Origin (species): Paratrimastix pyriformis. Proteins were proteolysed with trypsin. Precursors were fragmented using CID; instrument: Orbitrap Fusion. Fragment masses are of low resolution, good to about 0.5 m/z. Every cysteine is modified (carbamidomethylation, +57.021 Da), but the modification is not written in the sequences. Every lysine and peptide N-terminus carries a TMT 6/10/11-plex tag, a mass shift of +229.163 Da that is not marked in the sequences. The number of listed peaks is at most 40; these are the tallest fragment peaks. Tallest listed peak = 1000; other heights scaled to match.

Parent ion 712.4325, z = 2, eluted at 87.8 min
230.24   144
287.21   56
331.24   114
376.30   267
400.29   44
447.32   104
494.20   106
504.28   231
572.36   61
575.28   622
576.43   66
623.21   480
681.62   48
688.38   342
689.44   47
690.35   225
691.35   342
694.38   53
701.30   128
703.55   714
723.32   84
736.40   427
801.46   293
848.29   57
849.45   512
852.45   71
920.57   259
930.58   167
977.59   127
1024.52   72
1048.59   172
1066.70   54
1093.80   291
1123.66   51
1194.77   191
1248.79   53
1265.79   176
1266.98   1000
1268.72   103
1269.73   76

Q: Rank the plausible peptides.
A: TYELIAQK
Probability correct: 99%
Competing matches: none

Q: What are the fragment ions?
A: 376.30 y1 | 504.28 y2 | 575.28 y3 | 688.38 y4 | 801.46 y5 | 930.58 y6 | 1093.80 y7 | 331.24 b1 | 494.20 b2 | 623.21 b3 | 736.40 b4 | 849.45 b5 | 920.57 b6 | 1048.59 b7 | 703.55 precursor-H2O++ | 576.43 y3 13C | 689.44 y4 13C

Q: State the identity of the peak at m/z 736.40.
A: m/z 736.40 is labelled b4, which refers to the first 4 residues (TYEL), charge 1+.

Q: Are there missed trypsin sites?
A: It has none.